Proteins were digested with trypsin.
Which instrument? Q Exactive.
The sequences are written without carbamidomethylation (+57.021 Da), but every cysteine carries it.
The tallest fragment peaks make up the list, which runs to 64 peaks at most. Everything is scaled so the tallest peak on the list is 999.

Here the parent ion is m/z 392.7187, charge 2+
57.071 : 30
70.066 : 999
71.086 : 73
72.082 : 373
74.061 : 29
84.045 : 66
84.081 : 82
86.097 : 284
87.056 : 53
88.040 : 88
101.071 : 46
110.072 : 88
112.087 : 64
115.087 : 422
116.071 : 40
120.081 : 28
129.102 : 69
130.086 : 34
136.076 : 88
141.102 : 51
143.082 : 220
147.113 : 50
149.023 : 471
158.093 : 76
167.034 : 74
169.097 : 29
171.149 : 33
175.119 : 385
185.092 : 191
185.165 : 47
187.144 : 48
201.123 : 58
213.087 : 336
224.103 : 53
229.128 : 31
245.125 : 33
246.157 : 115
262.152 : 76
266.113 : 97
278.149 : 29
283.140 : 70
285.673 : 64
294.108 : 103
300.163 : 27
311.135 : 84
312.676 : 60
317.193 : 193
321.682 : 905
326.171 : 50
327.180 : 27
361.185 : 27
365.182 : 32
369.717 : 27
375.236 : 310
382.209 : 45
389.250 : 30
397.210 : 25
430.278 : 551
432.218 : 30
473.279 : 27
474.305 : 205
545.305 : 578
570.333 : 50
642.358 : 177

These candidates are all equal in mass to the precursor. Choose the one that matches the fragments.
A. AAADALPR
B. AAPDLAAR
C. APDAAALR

B. b and y ions that find a matching peak: 4 for A, 8 for B and 3 for C.

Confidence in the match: confident
Ions assigned:
immonium P: 70.066
y6²⁺: 321.682
y5: 545.305
y4: 430.278
a2: 115.087
y1: 175.119
internal-PD: 213.087
immonium L/I: 86.097
b2: 143.082
y3: 317.193
internal-PD-CO: 185.092
y6: 642.358
y2: 246.157
immonium D: 88.040
y1-NH3: 158.093
immonium R-NH3: 112.087
y6-H2O²⁺: 312.676
internal-AP-CO: 141.102
internal-PDL: 326.171
y2-NH3: 229.128
internal-AP: 169.097
internal-APDL: 397.210